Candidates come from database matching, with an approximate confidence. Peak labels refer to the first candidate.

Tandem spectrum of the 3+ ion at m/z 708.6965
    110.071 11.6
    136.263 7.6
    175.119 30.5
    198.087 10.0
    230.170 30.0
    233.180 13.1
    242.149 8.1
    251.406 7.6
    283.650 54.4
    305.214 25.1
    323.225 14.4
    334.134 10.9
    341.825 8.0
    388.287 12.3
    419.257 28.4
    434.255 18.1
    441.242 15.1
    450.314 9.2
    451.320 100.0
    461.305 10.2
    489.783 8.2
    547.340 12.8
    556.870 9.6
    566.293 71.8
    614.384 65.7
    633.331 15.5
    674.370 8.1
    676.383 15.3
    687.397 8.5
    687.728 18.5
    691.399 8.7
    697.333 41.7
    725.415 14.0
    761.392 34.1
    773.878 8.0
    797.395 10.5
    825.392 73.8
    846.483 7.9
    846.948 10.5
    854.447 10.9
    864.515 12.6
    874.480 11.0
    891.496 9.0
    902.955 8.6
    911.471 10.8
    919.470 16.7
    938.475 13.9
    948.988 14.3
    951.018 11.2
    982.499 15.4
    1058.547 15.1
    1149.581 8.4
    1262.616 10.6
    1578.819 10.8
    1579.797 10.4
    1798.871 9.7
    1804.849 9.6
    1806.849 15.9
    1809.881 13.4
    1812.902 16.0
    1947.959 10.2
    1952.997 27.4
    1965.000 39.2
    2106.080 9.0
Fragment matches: y1 +K[TMTpro] (451.320) | y2 +Y (614.384) | y6 (1058.547) | b1 +[TMTpro]-N (419.257) | b2 +M[Oxidation] (566.293) | b3 +M (697.333) | b4 +Q (825.392) | b5 +I (938.475) | y3-NH3 (725.415) | b3-CH4SO (633.331) | b4-CH4SO (761.392) | b5-CH4SO (874.480) | a4 (797.395) | whole tag (305.214)
Top candidate: [TMTpro]-NM[Oxidation]MQIQSDNQYK[TMTpro]
Assignment confidence: very high
Chemical formula: C77[13C]14H148N20[15N]4O29S2
Calculated mass: 2123.0637 Da
Precursor error: +1.9 ppm
Explained intensity: 43%
Cleavages seen: 8 of 11
Source protein: Nebulin (Neb, A0A571BF58)
Measured neutral mass: 2123.068 Da
Order taken from the database: S7-Q10

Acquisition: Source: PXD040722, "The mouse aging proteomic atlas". The sample under study is from Mus musculus. Conditions of this sample: strain: C57BL/6J; genotype: wild type; mixed in run: ages 6, 15, 24 and 30 months. The peptides result from digestion with trypsin. Acquisition was done on Orbitrap Fusion Lumos.